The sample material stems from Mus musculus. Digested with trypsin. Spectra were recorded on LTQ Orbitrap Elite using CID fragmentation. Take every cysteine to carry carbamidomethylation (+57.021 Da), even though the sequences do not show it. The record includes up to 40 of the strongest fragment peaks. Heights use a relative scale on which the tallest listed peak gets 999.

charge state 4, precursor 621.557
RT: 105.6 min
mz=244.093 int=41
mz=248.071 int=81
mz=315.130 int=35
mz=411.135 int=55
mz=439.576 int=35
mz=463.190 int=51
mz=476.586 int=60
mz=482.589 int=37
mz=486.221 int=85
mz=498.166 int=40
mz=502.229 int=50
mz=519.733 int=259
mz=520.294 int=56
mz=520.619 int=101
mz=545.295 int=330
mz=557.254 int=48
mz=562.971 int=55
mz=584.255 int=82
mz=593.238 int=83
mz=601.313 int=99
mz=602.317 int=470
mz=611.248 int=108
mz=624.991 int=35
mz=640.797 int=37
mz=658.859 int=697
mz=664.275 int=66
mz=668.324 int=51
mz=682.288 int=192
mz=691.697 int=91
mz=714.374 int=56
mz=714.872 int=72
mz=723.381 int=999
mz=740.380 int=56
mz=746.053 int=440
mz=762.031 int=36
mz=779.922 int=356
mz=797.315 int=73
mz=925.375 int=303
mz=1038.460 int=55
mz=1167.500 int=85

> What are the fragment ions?
723.381 y12++; 658.859 y11++; 602.317 y10++; 746.053 y19+++; 779.922 y13++; 545.295 y9++; 925.375 b8; 682.288 b6; 611.248 b5; 601.313 y15+++; 691.697 y18+++; 1167.500 b10; 486.221 internal-DQLE; 593.238 b5-H2O; 248.071 b2; 797.315 b7; 714.872 y12-NH3++; 664.275 b6-H2O; 714.374 y12-H2O++; 1038.460 b9; 562.971 y14+++; 411.135 b3; 244.093 internal-DQ; 498.166 b4; 482.589 y12+++; 439.576 y11+++; 624.991 y16+++; 315.130 internal-ADQ

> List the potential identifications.
SCYSLADQLELNPDFSRPSKR
Probability correct: 99%

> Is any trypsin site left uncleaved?
1 missed, following K20.

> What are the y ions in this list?
y9, y10, y11, y12, y13, y14, y15, y16, y18 and y19.

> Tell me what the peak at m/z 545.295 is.
The ion y9++ gives the peak at m/z 545.295; it corresponds to the last 9 residues (PDFSRPSKR), charge 2+.